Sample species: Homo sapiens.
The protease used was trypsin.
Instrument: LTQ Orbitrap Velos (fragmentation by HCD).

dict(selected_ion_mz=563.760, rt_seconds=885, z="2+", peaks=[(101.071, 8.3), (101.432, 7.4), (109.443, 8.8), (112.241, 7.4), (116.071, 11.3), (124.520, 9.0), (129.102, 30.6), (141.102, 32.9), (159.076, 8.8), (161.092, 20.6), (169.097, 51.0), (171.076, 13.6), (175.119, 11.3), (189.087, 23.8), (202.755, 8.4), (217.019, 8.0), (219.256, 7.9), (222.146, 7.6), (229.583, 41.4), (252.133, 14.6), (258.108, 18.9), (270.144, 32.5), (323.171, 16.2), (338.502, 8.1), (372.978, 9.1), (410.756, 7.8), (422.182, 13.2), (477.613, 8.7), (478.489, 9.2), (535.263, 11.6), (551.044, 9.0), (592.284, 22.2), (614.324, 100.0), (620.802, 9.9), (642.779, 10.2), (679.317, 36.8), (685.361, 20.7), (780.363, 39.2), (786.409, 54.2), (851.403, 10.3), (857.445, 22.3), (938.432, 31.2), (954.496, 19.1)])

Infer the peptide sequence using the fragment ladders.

Neutral precursor mass: 1125.505 Da, from m/z 563.760 at charge 2+.

Starting from water plus a proton (19.018), the y series reads from the C-terminus:
y1 175.119: +156.101 = R
y3 422.182: +247.063 = a mass that would fit C(+57.02) + S
y4 535.263: +113.081 = L/I
y5 592.284: +57.021 = G
y6 679.317: +87.033 = S
y7 780.363: +101.046 = T
y8 851.403: +71.040 = A
y9 938.432: +87.029 = S
Gap between the last y ion and the whole peptide (MH+): 188.08 = a mass that would fit G + M, or S + T

So far the sequence reads <188.08>SATSGL<247.063>R, with masses in place of the unread parts. L = Leu or Ile.

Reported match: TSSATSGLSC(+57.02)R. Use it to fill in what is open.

188.08: TS, 188.080 by calculation
247.063: SC(+57.02), 247.063 by calculation
Calculated mass 1125.508 Da; observed 1125.505 Da.

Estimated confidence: firm
Fragment ions: 161.092: a2; 171.076: b2-H2O; 175.119: y1; 189.087: b2; 258.108: b3-H2O; 422.182: y3; 535.263: y4; 592.284: y5; 679.317: y6; 780.363: y7; 851.403: y8; 938.432: y9